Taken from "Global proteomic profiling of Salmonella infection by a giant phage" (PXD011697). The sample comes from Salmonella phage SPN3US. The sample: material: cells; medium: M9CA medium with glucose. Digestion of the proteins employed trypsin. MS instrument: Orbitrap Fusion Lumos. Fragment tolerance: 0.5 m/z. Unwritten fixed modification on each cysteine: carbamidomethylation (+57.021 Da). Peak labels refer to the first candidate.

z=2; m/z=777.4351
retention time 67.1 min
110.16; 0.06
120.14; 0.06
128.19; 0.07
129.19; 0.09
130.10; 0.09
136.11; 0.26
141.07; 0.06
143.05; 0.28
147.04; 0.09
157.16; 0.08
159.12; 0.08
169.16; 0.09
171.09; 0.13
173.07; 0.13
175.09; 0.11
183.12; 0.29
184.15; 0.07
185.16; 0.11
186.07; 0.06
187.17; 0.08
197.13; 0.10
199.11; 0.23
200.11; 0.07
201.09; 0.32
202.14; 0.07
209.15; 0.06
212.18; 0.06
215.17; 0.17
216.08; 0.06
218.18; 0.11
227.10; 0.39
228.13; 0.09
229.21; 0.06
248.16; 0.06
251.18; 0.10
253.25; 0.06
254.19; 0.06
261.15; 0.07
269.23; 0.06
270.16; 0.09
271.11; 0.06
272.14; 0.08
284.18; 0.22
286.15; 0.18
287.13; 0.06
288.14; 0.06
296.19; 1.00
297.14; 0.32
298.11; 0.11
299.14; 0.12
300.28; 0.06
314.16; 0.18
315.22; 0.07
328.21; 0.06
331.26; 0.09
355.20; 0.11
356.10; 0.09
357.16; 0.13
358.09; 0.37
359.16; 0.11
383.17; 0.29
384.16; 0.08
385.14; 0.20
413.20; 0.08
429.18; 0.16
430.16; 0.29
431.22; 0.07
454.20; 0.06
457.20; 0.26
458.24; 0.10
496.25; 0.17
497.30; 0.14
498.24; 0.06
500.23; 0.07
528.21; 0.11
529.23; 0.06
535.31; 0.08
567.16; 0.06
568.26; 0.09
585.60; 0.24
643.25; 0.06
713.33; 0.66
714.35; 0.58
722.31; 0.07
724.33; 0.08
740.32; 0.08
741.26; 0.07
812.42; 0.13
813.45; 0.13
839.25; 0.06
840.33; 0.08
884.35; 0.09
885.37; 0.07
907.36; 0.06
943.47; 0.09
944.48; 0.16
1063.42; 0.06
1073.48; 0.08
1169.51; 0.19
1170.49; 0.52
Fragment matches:
ion	m/z
y1	147.04
a2	173.07
b2-H2O	183.12
b2	201.09
y2	218.18
a3	286.15
b3-H2O	296.19
b3	314.16
y3	331.26
a4 or y7++	357.16
b4	385.14
y4-NH3	413.20
y4	430.16
y4 isotope	431.22
a5	454.20
y5-NH3	528.21
y7	713.33
b7-H2O	724.33
y8	812.42
y9	943.47
y11	1169.51
Candidate: VTLAPEMVPADVIAK
Reliability: 99%
Competing matches: none in contention
Modified residues: none; Mass error: +1.4 ppm; Cleavages seen: 10 of 14; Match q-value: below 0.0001; Neutral mass: 1552.856 Da